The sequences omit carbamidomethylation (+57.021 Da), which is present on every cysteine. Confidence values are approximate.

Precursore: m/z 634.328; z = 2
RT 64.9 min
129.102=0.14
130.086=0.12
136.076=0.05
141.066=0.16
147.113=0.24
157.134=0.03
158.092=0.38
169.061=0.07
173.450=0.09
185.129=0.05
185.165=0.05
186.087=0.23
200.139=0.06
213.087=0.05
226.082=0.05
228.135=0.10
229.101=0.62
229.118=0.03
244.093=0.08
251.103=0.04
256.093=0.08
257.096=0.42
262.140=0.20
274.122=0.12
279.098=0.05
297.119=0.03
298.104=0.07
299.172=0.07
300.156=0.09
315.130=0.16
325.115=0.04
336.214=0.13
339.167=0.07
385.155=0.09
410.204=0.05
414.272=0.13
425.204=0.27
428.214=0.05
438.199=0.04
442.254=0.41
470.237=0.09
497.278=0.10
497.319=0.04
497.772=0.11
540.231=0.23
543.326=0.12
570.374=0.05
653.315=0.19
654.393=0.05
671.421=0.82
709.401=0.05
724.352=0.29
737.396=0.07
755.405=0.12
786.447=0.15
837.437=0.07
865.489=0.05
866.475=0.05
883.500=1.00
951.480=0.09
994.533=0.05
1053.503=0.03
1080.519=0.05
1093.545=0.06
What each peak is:
y8 883.500
y6 671.421
y8++ 442.254
y1 147.113
y7 786.447
y1-H2O 129.102
y6++ 336.214
y4 414.272
y1-NH3 130.086
b2 274.122
y9++ 497.772
b3 385.155
internal-PDTR 470.237
y8-NH3 866.475
y6-NH3 654.393
y9 994.533
y5 570.374
y8-H2O 865.489
Putative IDs:
1. CLQ[-17.0265]PDTRPGIK [likely]
Measured neutral mass: 1266.641 Da

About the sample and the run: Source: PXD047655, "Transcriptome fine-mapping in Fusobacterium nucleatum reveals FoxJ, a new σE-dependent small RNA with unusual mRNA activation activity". In terms of species, the sample is from Fusobacterium nucleatum subsp. nucleatum ATCC 23726. Experimental condition: strain: ATCC 23726; material: cells; genome: NZ_CP028109.1. Proteins were digested with trypsin. Data were collected with HCD fragmentation on Orbitrap Fusion.